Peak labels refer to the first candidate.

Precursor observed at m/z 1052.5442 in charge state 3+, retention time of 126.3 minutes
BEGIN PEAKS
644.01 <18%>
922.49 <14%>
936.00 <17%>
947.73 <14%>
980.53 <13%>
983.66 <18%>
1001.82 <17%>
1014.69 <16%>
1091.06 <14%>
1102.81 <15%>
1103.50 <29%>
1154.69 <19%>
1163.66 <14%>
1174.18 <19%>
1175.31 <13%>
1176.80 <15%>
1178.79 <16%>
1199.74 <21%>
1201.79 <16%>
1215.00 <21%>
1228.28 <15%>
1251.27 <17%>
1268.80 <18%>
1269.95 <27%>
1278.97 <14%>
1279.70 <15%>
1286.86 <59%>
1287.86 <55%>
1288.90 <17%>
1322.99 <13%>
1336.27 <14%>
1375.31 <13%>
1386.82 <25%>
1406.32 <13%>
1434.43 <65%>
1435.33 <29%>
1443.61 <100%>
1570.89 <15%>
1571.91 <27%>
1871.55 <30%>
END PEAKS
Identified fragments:
y8 1001.82
y9 1102.81
y11 1286.86
y11²⁺ 644.01
y15²⁺ 922.49
b12 1199.74
b15 1570.89
y8-H2O 983.66
y11-H2O 1268.80
y11 M+1 1287.86
Top candidate: LAVGELTEN[Deamidated]GLTLEEWLPSTWITDTIPR
Confidence: 45%
Neutral mass: 3154.611 Da

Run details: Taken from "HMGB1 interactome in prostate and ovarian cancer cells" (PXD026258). Taxon: Homo sapiens. The digestion used trypsin. Spectra from LTQ Orbitrap Velos, fragmentation method CID. The fragment scans are low resolution (about ±0.5 m/z).